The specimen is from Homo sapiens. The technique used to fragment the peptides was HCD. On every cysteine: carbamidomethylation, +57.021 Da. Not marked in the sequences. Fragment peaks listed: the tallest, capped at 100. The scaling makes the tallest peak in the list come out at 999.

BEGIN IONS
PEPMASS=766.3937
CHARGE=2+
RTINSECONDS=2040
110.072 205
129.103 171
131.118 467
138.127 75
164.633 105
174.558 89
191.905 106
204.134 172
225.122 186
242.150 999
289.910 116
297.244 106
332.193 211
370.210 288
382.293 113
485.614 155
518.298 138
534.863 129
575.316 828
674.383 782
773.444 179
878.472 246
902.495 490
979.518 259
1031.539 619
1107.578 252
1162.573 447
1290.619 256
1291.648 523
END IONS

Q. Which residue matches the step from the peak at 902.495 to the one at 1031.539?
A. Peak-to-peak difference 129.044; matches glutamate (E), residue mass 129.043.

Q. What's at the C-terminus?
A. K = lysine.

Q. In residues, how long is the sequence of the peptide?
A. Peptide length = 14 residues.

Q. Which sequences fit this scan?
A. LQQMEEVVGSVQGK - high, 99%

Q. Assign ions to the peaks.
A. b2 242.150 | y6 575.316 | y7 674.383 | y10 1031.539 | y9 902.495 | y11 1162.573 | b3 370.210 | y3 332.193 | b2-NH3 225.122 | y2 204.134 | y1-H2O 129.103 | y5 518.298

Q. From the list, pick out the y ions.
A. y2, y3, y5, y6, y7, y9, y10 and y11.

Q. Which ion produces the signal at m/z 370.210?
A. Peak at m/z 370.210, assigned b3: the first 3 residues (LQQ), charge 1+.

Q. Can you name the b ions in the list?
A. b2 and b3.

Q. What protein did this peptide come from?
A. Tetratricopeptide repeat protein 5 (TTC5, Q8N0Z6), residues 54 to 67.